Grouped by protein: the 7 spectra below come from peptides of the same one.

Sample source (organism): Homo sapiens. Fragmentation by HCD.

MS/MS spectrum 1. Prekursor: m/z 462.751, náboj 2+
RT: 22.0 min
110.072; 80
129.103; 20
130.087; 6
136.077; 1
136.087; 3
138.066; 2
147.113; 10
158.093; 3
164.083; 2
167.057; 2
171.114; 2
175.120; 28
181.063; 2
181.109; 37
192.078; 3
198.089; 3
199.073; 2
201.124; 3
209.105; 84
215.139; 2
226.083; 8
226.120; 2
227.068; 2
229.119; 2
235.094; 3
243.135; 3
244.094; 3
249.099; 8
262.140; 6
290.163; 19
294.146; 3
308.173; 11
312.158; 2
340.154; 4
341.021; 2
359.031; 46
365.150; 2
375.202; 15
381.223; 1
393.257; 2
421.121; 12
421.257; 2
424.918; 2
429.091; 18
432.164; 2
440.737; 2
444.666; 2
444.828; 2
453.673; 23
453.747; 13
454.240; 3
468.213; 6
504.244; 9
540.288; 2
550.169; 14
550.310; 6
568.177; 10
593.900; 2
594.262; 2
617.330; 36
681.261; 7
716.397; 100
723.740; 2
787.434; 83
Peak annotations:
110.07	immonium H
158.09	y1-NH3
171.11	int AV
175.12	y1
181.11	a2
209.11	b2
215.14	int LE-CO
243.14	int LE
290.16	b3-H2O
308.17	b3
375.20	y3
421.26	b4
453.75	precursor-H2O^2
454.24	precursor-NH3^2
504.24	y4
617.33	y5
716.40	y6
787.43	y7
Candidate sequences:
1. HAVLEAER: 99%

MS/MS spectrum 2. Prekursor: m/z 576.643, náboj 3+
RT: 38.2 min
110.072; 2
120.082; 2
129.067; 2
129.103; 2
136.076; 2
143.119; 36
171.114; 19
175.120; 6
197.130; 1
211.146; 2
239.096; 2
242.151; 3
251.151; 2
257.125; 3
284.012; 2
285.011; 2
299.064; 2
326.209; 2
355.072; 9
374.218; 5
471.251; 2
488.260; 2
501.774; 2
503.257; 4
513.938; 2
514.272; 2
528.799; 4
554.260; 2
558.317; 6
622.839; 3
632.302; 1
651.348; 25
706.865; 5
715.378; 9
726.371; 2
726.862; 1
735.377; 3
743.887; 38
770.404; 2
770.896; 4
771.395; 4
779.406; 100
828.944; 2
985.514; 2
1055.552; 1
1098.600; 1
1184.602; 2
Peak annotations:
143.12	a2
171.11	b2
242.15	b3
501.77	y8^2
558.32	y9^2
622.84	y10^2
651.35	y11^2
706.87	y12-NH3^2
715.38	y12^2
726.37	b8
735.38	y13-NH3^2
743.89	y13^2
770.40	y14-H2O^2
770.90	y14-NH3^2
771.40	y14-NH3^2 13C
779.41	y14^2
828.94	y15^2
985.51	y8-NH3
1098.60	y9-NH3
Candidate sequences:
1. AVAGQGELTRKVEELQ: 90%

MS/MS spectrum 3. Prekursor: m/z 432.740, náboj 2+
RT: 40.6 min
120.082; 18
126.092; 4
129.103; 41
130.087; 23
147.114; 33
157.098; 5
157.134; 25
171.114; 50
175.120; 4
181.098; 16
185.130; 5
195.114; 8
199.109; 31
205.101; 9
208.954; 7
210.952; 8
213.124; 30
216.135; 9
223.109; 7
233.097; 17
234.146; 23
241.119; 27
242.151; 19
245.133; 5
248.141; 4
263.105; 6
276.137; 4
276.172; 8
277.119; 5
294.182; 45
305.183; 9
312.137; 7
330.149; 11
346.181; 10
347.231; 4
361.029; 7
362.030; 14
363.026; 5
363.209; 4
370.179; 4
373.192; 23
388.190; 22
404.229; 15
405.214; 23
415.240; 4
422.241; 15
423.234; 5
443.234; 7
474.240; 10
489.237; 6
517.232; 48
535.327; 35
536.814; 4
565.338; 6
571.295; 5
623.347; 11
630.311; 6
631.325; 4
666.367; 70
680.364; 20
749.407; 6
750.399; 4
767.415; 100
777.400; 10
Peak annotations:
120.08	immonium F
129.10	y1-H2O
130.09	y1-NH3
147.11	y1
171.11	a2
181.10	b2-H2O
199.11	b2
205.10	int TM-CO
233.10	int TM
242.15	int LQ
245.13	int ML
248.14	int QF-CO
276.14	int QF
276.17	y2-H2O
294.18	y2
312.14	b3-H2O
330.15	b3
346.18	int TML
373.19	int MLQ
404.23	y3-H2O
405.21	y3-NH3
415.24	a4
422.24	y3
443.23	b4
474.24	int TMLQ
535.33	y4
571.30	b5
666.37	y5
749.41	y6-H2O
767.42	y6
Candidate sequences:
1. PTMLQFK: 99%

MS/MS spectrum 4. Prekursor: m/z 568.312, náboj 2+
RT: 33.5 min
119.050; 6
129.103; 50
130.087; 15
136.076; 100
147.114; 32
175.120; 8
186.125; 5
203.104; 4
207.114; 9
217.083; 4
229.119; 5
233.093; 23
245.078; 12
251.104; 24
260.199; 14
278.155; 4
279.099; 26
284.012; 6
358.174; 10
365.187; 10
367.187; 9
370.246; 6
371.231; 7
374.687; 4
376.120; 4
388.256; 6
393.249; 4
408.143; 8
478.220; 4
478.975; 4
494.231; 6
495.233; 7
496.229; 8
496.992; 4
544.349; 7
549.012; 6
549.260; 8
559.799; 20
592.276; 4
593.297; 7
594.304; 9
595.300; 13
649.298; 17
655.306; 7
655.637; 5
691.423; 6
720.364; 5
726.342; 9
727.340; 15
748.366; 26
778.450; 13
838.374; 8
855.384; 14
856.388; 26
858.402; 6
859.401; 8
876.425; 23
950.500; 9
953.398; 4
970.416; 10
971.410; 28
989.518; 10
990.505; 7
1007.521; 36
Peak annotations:
129.10	y1-H2O
130.09	y1-NH3
147.11	y1
186.13	b2
260.20	y2
358.17	b4
370.25	y3-H2O
371.23	y3-NH3
374.69	b8^2
388.26	y3
544.35	y5
559.80	precursor-NH3^2
592.28	b6
649.30	b7
691.42	y6
748.37	b8
778.45	y7
859.40	b9-NH3
876.43	b9
950.50	y9
989.52	b10
1007.52	y10
Candidate sequences:
1. KGGDSFGVQIK: 99%

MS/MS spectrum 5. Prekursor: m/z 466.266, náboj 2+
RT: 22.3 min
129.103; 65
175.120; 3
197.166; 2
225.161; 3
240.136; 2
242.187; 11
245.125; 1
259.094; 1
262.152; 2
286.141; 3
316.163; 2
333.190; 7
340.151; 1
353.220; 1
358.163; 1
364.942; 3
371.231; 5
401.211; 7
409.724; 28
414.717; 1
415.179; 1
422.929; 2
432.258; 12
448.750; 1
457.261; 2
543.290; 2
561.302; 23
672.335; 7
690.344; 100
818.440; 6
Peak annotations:
175.12	y1
225.16	b2-NH3
242.19	b2
245.13	y2-NH3
259.09	int EE
262.15	y2
316.16	y3-NH3
333.19	y3
340.15	int EEV-H2O
353.22	b3-H2O
358.16	int EEV
371.23	b3
401.21	y7-NH3^2
409.72	y7^2
432.26	y4
457.26	precursor-H2O^2
543.29	y5-H2O
561.30	y5
672.34	y6-H2O
690.34	y6
818.44	y7
Candidate sequences:
1. LKEEVASR: 99%

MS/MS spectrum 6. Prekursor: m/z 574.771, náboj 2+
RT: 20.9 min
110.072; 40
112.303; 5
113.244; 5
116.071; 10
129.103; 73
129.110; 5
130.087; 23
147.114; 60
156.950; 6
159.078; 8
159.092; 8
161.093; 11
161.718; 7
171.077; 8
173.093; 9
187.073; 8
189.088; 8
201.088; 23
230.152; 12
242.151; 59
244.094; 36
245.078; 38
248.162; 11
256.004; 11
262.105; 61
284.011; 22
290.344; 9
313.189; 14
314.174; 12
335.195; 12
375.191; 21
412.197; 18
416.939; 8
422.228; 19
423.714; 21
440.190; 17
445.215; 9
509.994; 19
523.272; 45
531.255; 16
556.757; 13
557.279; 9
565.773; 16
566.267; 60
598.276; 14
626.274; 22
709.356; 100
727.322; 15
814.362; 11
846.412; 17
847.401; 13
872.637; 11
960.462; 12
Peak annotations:
110.07	immonium H
129.10	y1-H2O
130.09	y1-NH3
147.11	y1
159.09	immonium W
161.09	a2
171.08	b2-H2O
189.09	b2
230.15	y2-H2O
248.16	y2
335.20	y3
412.20	a4
422.23	y4
423.71	y7^2
440.19	b4
523.27	y5
531.26	y9^2
565.77	precursor-H2O^2
566.27	precursor-NH3^2
598.28	a5
626.27	b5
709.36	y6
727.32	b6
814.36	b7
846.41	y7
960.46	y8
Candidate sequences:
1. STNHWTSSTK: 99%

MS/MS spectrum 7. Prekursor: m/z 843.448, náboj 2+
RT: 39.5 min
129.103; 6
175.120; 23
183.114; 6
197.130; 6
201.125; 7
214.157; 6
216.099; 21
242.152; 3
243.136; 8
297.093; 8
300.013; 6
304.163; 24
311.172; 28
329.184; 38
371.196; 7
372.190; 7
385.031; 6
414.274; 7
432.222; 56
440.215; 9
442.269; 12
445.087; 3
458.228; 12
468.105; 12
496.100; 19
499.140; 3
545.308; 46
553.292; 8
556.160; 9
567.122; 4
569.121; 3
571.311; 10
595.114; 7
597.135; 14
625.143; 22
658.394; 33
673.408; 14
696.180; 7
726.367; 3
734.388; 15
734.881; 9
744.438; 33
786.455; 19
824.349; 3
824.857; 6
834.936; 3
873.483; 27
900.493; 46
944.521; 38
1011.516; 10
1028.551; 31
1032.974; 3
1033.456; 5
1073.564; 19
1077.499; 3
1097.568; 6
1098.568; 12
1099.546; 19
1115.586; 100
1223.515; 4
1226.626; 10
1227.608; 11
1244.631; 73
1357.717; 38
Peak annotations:
175.12	y1
183.11	b2-H2O
201.13	b2
214.16	int QL-CO
216.10	int SQ
242.15	int QL
243.14	int LE
304.16	y2
311.17	b3-H2O
329.18	b3
371.20	int QLE
414.27	a4
432.22	y3
442.27	b4
458.23	int SQLE
545.31	y4
571.31	b5
658.39	y5
734.39	y12-H2O^2
734.88	y12-NH3^2
786.46	y6
834.94	precursor-NH3^2
900.49	y7
1028.55	y8
1097.57	y9-H2O
1098.57	y9-NH3
1115.59	y9
1226.63	y10-H2O
1227.61	y10-NH3
1244.63	y10
1357.72	y11
Candidate sequences:
1. LSQLESQNQLLQER: 99%

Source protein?
Cingulin (CGN, Q9P2M7).

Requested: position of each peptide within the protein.
KGGDSFGVQIK (73-83), STNHWTSSTK (231-240), PTMLQFK (287-293), AVAGQGELTRKVEELQ (357-372), LKEEVASR (504-511), HAVLEAER (540-547), LSQLESQNQLLQER (1047-1060).

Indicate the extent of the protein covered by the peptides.
The peptides cover 74 of the 1203 residues, i.e. 6%.